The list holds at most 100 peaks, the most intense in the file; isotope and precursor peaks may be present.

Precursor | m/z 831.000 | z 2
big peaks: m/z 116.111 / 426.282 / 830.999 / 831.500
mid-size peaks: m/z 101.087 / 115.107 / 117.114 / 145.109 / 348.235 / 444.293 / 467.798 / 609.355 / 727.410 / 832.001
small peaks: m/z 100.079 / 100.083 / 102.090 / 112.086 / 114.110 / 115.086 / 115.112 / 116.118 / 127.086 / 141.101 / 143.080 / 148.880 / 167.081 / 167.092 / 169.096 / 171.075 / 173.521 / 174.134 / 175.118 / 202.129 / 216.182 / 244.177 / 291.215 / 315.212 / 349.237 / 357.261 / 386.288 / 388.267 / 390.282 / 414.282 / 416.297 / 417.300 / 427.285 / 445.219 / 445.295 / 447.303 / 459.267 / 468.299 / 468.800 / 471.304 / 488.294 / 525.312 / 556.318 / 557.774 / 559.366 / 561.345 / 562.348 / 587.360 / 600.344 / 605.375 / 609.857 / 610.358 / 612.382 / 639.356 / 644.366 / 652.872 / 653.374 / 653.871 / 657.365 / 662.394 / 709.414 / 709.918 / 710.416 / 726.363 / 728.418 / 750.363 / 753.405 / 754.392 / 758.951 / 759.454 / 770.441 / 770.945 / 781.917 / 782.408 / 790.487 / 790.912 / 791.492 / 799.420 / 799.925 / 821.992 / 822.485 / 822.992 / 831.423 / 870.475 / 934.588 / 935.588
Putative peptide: not identified
Observed mass: 1659.985 Da

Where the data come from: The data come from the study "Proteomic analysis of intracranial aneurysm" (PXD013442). Source species: Homo sapiens. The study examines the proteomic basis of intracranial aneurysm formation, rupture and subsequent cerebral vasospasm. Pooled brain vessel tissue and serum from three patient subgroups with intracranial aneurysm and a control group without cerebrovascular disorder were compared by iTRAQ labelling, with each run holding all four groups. Conditions of this sample: material: brain vessel tissue; groups in itraq mix: control and three intracranial aneurysm subgroups (pooled). The protease used was trypsin. Acquisition details: instrument LTQ Orbitrap, fragmentation HCD.